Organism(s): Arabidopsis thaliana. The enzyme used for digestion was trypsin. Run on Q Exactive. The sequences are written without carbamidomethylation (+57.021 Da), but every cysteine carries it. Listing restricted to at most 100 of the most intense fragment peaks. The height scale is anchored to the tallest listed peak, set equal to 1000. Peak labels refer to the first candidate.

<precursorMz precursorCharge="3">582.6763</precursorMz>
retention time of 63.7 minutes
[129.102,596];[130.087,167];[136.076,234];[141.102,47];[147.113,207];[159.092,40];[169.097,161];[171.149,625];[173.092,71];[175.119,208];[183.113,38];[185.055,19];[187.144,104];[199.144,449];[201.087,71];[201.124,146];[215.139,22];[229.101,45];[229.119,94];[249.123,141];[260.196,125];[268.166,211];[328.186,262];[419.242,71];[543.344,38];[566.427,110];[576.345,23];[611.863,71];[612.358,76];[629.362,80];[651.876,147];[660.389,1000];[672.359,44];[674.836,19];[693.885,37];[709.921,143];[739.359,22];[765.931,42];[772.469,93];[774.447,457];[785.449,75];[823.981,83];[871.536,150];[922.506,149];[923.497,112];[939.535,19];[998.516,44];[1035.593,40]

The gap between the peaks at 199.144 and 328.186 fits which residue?
Gap of 129.042 observed, consistent with residue mass 129.043 for glutamate (E).

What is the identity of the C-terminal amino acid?
Arginine, i.e. R.

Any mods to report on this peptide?
No, there is none to report.

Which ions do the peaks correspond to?
y1+	175.119
y3+	419.242
y7+	939.535
y9++	576.345
y10++	611.863
y11++	660.389
y12++	709.921
y13++	774.447
y14++	823.981
b2+	199.144
b3+	328.186
y5-NH3+	672.359
y6-NH3+	785.449
y7-NH3+	922.506
y8-NH3+	1035.593
y11-NH3++	651.876
y13-NH3++	765.931
a2+	171.149
int. PA-CO	141.102
int. PA	169.097
int. VE-CO	201.124
int. VE	229.119
int. VPA	268.166

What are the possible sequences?
VVEVPAVIHLNRPFR, 99%

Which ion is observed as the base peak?
That peak, m/z 660.389, is y11++: the last 11 residues (PAVIHLNRPFR), charge 2+.

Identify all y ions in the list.
y1, y3, y7, y9, y10, y11, y12, y13 and y14.

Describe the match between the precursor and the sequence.
The m/z should be 582.6773 in theory, so the error is -1.7 ppm.

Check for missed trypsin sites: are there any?
None were missed.